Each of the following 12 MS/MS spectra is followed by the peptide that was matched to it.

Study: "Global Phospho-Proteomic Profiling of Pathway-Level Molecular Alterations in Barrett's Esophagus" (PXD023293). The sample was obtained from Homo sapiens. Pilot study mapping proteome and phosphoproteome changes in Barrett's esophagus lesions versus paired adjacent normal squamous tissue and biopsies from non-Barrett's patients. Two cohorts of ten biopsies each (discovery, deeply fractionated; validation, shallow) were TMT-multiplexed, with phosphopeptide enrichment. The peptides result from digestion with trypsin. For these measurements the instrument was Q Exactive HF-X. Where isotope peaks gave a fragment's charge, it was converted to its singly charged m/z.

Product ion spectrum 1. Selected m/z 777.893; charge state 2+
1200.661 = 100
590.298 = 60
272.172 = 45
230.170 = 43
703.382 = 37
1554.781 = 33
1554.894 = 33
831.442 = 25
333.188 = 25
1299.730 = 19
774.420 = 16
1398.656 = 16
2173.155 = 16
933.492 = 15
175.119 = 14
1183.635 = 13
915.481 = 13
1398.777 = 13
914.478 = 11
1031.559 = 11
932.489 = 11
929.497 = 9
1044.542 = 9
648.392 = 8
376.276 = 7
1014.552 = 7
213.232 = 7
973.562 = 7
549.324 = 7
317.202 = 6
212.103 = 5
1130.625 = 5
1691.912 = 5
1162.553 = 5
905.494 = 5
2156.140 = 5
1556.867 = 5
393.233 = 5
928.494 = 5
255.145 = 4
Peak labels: 230.170 = whole tag, 1554.781 = parent, 333.188 = y3, 175.119 = y1, 648.392 = b4, 549.324 = b3, 1162.553 = y11, 393.233 = b1
Putative peptide: [TMT6plex]-YGVVVC[Carbamidomethyl]EADTGR (0.90)

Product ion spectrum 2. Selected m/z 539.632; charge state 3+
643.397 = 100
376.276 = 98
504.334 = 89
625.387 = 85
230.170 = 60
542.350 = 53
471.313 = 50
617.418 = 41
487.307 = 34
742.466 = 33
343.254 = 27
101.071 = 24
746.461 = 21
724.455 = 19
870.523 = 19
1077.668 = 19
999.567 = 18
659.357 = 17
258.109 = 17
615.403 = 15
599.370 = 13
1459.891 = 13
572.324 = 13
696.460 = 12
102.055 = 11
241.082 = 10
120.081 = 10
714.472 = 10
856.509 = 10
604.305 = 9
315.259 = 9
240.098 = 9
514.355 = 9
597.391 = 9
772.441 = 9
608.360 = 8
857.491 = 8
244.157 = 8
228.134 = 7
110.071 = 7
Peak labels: 230.170 = whole tag, 343.254 = b1, 101.071 = immonium Q, 659.357 = b4, 572.324 = b3, 102.055 = immonium E, 604.305 = y5, 315.259 = a1, 772.441 = b5
Putative peptide: [TMT6plex]-LNDSILQATEQR (0.90)

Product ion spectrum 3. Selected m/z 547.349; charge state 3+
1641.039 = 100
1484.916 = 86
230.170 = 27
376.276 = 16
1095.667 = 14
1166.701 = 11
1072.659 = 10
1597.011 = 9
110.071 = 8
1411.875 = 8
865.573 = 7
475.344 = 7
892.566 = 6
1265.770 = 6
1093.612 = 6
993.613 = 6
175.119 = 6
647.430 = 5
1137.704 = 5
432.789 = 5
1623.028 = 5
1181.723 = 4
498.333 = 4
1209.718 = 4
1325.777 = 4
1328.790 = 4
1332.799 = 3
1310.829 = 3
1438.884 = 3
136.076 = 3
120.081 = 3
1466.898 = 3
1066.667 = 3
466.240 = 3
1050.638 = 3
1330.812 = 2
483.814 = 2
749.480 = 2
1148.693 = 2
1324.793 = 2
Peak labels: 230.170 = whole tag, 376.276 = y1, 475.344 = y2, 892.566 = b4, 993.613 = b5, 647.430 = y4, 120.081 = immonium F
Putative peptide: [TMT6plex]-TK[TMT6plex]GFTTAVK[TMT6plex] (0.90)

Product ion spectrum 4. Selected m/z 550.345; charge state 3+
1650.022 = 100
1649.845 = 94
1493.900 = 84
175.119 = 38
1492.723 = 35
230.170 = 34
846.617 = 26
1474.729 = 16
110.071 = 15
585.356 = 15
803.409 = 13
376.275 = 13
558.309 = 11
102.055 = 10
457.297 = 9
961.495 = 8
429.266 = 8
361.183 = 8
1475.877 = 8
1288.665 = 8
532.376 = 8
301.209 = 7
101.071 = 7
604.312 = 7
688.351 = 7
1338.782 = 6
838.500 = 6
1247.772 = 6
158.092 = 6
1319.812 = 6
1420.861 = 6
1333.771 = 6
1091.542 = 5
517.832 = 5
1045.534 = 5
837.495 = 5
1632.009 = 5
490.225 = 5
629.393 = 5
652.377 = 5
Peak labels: 230.170 = whole tag, 846.617 = y3, 803.409 = b6, 376.275 = y1, 101.071 = immonium Q, 1247.772 = y7
Putative peptide: [TMT6plex]-TASQADIK[TMT6plex]K[TMT6plex] (0.90)

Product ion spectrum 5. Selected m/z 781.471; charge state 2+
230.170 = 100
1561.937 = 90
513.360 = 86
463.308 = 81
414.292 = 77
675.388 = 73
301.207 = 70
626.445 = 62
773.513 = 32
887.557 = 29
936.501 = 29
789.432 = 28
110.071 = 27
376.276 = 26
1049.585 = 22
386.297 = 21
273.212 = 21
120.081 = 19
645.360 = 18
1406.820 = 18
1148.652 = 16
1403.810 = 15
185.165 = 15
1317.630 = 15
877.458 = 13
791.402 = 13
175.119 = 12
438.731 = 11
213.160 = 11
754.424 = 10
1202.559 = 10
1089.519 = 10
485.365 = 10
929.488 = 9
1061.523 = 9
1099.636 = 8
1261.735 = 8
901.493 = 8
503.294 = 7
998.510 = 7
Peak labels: 230.170 = whole tag, 1561.937 = parent, 513.360 = b3, 463.308 = y2, 414.292 = b2, 675.388 = y4, 301.207 = b1, 626.445 = b4, 773.513 = b5, 887.557 = b6, 936.501 = y6, 789.432 = y5, 376.276 = y1, 1049.585 = y7, 386.297 = a2, 273.212 = a1, 120.081 = immonium F, 1148.652 = y8, 185.165 = internal IV-CO, 213.160 = internal IV, 485.365 = a3, 1099.636 = b8, 1261.735 = y9
Putative peptide: [TMT6plex]-AIVLFNPDSK[TMT6plex] (0.99)

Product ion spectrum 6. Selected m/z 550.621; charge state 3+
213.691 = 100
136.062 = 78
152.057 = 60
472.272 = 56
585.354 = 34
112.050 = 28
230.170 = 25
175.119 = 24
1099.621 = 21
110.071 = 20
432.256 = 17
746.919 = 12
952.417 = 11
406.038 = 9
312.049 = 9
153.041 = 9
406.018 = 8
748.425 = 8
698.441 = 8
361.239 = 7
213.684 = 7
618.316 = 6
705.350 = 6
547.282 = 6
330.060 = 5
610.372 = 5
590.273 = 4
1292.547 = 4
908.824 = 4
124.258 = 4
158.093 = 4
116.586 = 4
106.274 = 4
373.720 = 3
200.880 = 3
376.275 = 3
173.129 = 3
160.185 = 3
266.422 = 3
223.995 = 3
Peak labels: 472.272 = b2, 585.354 = b3, 230.170 = whole tag, 175.119 = y1, 432.256 = y4, 952.417 = y9, 698.441 = b4, 618.316 = y6, 705.350 = y7, 547.282 = y5, 158.093 = y1-NH3
Putative peptide: [TMT6plex]-NQLLSC[Carbamidomethyl]SADGTVR (0.99)

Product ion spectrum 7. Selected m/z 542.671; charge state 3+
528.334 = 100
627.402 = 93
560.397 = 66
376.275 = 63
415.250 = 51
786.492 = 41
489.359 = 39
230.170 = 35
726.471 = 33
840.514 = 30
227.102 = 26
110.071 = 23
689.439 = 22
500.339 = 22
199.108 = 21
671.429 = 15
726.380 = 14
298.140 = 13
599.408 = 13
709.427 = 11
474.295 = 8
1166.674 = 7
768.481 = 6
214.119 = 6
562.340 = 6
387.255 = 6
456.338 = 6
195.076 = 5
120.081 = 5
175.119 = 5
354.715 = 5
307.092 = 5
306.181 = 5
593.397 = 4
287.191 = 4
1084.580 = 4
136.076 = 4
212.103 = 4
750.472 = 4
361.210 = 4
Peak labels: 528.334 = b3, 627.402 = b4, 560.397 = y3, 376.275 = y1, 415.250 = b2, 786.492 = y5, 489.359 = y2, 230.170 = whole tag, 726.471 = b5, 840.514 = b6, 227.102 = internal PE, 689.439 = y4, 500.339 = a3, 199.108 = internal PE-CO, 671.429 = y4-H2O, 298.140 = internal PEA, 599.408 = a4, 768.481 = y5-H2O, 214.119 = internal VN, 387.255 = a2, 287.191 = b1, 212.103 = internal NP
Putative peptide: [TMT6plex]-GQLVVNPEALK[TMT6plex] (0.99)

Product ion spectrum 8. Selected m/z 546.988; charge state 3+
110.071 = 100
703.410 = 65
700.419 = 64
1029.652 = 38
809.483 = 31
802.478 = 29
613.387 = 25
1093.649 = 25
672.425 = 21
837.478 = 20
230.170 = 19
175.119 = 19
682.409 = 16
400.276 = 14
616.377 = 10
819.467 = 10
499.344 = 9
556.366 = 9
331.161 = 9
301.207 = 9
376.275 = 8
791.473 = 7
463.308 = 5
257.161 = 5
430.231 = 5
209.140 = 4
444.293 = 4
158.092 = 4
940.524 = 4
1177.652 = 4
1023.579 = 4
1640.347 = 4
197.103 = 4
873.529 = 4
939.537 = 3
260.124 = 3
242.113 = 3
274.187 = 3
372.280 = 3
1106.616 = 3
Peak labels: 110.071 = immonium H, 703.410 = y7, 700.419 = b6, 809.483 = a7, 802.478 = y8, 613.387 = b5, 672.425 = a6, 837.478 = b7, 230.170 = whole tag, 175.119 = y1, 682.409 = b6-H2O, 400.276 = b2, 616.377 = y6, 819.467 = b7-H2O, 499.344 = b3, 556.366 = b4, 331.161 = internal STAA, 301.207 = b1, 257.161 = y2-NH3, 444.293 = y4, 158.092 = y1-NH3, 1177.652 = b11-H2O, 1023.579 = b9, 939.537 = y9, 260.124 = internal STA, 242.113 = internal STA-H2O, 274.187 = y2, 372.280 = a2, 1106.616 = b10-H2O
Putative peptide: [TMT6plex]-AVVGGSHVSTAAVVR (0.99)

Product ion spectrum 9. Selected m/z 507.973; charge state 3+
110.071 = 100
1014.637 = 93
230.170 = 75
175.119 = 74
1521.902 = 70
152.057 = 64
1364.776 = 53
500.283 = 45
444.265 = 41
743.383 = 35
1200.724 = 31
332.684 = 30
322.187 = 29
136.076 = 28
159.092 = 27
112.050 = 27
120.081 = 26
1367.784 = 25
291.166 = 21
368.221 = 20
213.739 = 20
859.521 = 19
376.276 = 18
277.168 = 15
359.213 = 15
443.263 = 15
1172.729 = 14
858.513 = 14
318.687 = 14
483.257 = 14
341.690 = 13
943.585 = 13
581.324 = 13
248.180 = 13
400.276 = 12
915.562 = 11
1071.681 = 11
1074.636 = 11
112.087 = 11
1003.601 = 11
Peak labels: 230.170 = whole tag, 175.119 = y1, 1521.902 = parent, 1200.724 = b6, 322.187 = y2, 120.081 = immonium F, 359.213 = b1, 1172.729 = a6, 1071.681 = b5, 112.087 = immonium R-NH3
Putative peptide: [TMT6plex]-ELLEK[TMT6plex]EFR (0.95)

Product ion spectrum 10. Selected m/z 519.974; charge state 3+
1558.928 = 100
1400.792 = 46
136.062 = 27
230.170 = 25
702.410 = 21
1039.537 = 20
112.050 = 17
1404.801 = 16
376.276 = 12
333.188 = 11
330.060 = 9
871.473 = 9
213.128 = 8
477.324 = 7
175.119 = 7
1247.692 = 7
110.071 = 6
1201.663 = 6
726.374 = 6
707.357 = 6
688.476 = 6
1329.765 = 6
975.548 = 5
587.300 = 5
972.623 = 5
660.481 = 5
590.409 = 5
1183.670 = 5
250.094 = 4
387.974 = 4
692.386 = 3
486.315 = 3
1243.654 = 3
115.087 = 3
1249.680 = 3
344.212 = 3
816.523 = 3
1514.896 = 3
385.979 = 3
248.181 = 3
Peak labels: 230.170 = whole tag, 376.276 = y1, 477.324 = y2, 726.374 = b4-NH3, 587.300 = b3, 590.409 = y3, 486.315 = y6 2+, 344.212 = b1
Putative peptide: [TMT6plex]-NQDRPQLTK[TMT6plex] (0.90)

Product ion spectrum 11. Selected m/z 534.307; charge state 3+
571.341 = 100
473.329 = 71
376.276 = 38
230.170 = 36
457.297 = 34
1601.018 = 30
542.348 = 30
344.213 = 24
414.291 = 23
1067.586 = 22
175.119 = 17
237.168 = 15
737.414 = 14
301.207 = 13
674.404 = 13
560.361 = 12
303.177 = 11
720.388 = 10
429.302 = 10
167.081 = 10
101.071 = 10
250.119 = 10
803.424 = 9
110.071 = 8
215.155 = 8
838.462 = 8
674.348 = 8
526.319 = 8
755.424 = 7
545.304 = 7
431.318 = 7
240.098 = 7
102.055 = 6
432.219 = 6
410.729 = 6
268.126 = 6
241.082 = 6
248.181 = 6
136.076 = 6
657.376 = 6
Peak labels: 571.341 = b3, 473.329 = y2, 376.276 = y1, 230.170 = whole tag, 457.297 = b2, 542.348 = y3-H2O, 344.213 = b1, 237.168 = y2 2+, 737.414 = b5-H2O, 674.404 = y4, 560.361 = y3, 429.302 = a2, 838.462 = b6-H2O, 755.424 = b5, 657.376 = y4-NH3
Putative peptide: [TMT6plex]-NINPSTANSPK[TMT6plex] (0.99)

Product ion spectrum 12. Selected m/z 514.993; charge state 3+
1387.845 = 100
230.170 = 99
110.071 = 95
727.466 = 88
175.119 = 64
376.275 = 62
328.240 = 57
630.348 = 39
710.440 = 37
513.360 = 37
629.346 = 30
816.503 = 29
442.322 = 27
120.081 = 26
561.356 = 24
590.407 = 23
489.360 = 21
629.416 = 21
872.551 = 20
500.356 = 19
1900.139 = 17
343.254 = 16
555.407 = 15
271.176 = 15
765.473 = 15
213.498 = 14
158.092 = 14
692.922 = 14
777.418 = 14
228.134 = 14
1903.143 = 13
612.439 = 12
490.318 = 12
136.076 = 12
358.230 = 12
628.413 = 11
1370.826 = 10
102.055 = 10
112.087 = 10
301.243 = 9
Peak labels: 230.170 = whole tag, 727.466 = b4, 376.275 = y1, 710.440 = b4-NH3, 816.503 = y5, 590.407 = y3, 489.360 = y2, 343.254 = b1, 612.439 = b3, 102.055 = immonium E, 112.087 = immonium R-NH3
Putative peptide: [TMT6plex]-LIRDPETIK[TMT6plex] (0.99)